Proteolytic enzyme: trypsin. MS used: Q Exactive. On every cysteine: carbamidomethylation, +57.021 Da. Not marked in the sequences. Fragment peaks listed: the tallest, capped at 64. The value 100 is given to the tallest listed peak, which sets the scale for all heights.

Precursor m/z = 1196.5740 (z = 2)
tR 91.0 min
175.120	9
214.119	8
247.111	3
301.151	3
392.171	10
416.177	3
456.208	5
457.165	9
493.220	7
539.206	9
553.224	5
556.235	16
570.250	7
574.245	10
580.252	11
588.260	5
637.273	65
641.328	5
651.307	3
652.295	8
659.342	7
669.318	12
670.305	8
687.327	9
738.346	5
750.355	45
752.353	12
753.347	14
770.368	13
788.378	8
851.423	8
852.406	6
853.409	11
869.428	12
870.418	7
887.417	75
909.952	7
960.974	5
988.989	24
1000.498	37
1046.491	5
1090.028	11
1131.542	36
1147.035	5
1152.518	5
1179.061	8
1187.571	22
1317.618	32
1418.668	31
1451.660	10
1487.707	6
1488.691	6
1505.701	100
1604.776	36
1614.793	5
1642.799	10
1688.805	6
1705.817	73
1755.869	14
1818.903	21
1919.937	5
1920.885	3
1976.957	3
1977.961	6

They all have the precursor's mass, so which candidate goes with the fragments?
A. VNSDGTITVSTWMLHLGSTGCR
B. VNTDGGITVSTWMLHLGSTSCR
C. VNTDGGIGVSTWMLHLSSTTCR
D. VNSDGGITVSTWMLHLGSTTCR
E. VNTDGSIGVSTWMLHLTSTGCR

The answer is A, VNSDGTITVSTWMLHLGSTGCR. Counting the matched b and y ions gives 31 for A, 4 for B, 5 for C, 10 for D and 13 for E.

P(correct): 0.99
Assigned peaks: 175.120 [y1] | 392.171 [y3] | 493.220 [y4] | 580.252 [y5] | 637.273 [y6] | 750.355 [y7] | 887.417 [y8] | 1000.498 [y9] | 1131.542 [y10] | 1317.618 [y11] | 1418.668 [y12] | 753.347 [y13^2] | 1604.776 [y14] | 1705.817 [y15] | 853.409 [y15^2] | 1818.903 [y16] | 909.952 [y16^2] | 1919.937 [y17] | 1976.957 [y18] | 988.989 [y18^2] | 1046.491 [y19^2] | 1090.028 [y20^2] | 1147.035 [y21^2] | 214.119 [b2] | 301.151 [b3] | 416.177 [b4] | 574.245 [b6] | 687.327 [b7] | 788.378 [b8] | 1642.799 [b15] | 1755.869 [b16] | 1688.805 [y15-NH3] | 556.235 [b6-H2O] | 669.318 [b7-H2O] | 670.305 [b7-NH3] | 770.368 [b8-H2O] | 869.428 [b9-H2O] | 870.418 [b9-NH3] | 1487.707 [b14-H2O] | 1488.691 [b14-NH3] | 1614.793 [a15] | 1187.571 [precursor-H2O^2] | 1977.961 [y18+i]